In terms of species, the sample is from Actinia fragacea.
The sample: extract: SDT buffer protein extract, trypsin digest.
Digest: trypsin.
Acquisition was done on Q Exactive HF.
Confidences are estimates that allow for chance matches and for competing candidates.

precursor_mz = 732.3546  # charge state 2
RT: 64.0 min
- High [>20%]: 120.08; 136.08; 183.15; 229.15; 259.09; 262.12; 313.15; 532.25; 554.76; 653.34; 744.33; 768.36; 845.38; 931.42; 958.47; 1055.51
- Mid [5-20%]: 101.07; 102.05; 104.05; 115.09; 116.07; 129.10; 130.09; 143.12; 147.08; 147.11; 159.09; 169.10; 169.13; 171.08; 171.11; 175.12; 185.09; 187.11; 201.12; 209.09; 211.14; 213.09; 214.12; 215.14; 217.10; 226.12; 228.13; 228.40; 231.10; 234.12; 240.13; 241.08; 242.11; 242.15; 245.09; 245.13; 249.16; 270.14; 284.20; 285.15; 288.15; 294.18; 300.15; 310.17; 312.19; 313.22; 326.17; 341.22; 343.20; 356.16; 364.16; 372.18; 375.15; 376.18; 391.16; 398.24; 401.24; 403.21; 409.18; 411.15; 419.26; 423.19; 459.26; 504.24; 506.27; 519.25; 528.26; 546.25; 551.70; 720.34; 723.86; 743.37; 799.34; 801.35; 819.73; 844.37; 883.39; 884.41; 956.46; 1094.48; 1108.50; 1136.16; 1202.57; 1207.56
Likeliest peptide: FNFPLTPDEMPR
Conf.: 0.99
Alternatives: nothing close
PTMs: none
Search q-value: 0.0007
From protein: Uncharacterized protein LOC116287885 (LOC116287885, A0A6P8HCN5)
Location: 40-51
Order not shown by the fragments: F1-N2, P7-D8, M10-P11
Assignments:
  1055.51 y9
  262.12 b2
  120.08 imm. F
  744.33 y6
  845.38 y7
  532.25 y4
  958.47 y8
  245.09 b2-NH3
  234.12 a2
  312.19 internal PLT
  528.26 y9 2+
  102.05 imm. E
  409.18 b3
  175.12 y1
  1202.57 y10
  423.19 y7 2+
  519.25 y9-H2O 2+
  104.05 imm. M
  403.21 y3
  459.26 internal FPLT
  294.18 internal PLT-H2O